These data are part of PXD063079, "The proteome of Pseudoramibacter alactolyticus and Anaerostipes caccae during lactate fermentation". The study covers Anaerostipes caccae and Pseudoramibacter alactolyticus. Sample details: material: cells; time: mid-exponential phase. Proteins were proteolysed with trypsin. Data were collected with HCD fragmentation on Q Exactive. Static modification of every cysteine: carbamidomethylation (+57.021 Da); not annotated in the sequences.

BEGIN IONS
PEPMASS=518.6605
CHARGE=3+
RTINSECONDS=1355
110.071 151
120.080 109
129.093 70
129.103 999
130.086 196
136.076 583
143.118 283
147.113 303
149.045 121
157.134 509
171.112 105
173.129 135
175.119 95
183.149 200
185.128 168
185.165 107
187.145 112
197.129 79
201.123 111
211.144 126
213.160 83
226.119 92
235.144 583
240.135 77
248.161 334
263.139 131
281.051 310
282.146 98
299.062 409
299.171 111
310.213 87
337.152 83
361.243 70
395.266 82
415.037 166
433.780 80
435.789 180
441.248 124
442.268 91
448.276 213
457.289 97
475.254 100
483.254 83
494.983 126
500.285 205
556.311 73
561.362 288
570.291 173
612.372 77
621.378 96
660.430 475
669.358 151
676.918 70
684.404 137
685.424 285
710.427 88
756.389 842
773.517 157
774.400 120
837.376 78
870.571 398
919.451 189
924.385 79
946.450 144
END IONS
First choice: ALKENKPIVISITK
Est. probability: 0.99
Modifications: none | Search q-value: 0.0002 | Residues whose order the peaks leave open: none
What each peak is: 129.103 y1-H2O, 130.086 y1-NH3, 147.113 y1, 157.134 a2, 185.128 b2, 248.161 y2, 310.213 PIV internal, 361.243 y3, 435.789 y8++, 442.268 b4, 448.276 y4, 457.289 y12+++, 494.983 y13+++, 500.285 KENK internal, 556.311 b5, 561.362 y5, 612.372 y11-H2O++, 621.378 y11++, 660.430 y6, 676.918 y12-NH3++, 684.404 b6, 685.424 y12++, 773.517 y7, 870.571 y8